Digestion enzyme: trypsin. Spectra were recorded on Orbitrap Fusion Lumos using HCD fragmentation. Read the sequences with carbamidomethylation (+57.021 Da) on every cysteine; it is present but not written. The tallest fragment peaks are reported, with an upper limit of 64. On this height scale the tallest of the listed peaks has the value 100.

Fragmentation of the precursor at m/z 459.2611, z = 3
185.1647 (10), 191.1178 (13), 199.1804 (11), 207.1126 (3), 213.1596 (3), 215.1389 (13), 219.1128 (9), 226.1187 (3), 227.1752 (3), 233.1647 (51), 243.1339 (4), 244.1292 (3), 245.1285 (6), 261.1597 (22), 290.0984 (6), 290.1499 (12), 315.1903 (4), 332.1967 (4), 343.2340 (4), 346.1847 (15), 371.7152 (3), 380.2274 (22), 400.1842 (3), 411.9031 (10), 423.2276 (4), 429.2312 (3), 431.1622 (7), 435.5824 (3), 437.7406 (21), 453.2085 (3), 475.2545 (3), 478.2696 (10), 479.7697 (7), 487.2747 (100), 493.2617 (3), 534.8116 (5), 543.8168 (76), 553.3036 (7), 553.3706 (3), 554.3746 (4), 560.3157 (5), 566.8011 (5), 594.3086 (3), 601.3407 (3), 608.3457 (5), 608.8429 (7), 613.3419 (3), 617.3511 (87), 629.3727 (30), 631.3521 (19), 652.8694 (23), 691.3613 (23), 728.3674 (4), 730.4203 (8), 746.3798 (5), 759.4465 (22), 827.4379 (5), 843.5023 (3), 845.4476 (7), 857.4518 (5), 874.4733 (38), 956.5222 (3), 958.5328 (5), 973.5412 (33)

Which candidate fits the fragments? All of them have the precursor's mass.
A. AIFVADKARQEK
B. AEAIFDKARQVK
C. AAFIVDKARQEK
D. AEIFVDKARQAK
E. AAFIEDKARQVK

Answer: C (AAFIVDKARQEK). How many b and y ions match? 8 for A, 1 for B, 12 for C, 4 for D and 6 for E.

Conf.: 0.99
Fragment assignments:
185.1647 → int IV-CO
191.1178 → int AF-CO
213.1596 → int IV
219.1128 → int AF
233.1647 → int FI-CO
244.1292 → int DK
261.1597 → int FI
290.1499 → b3
332.1967 → int AFI
371.7152 → y6-NH3++
380.2274 → y6++
411.9031 → y10+++
429.2312 → y7-NH3++
435.5824 → y11+++
437.7406 → y7++
475.2545 → int FIVD
478.2696 → b9-NH3++
487.2747 → y8++
534.8116 → y9-H2O++
543.8168 → y9++
560.3157 → y4
608.3457 → y10-H2O++
608.8429 → y10-NH3++
613.3419 → y5-H2O
617.3511 → y10++
631.3521 → y5
652.8694 → y11++
759.4465 → y6
857.4518 → y7-NH3
874.4733 → y7
956.5222 → y8-NH3
973.5412 → y8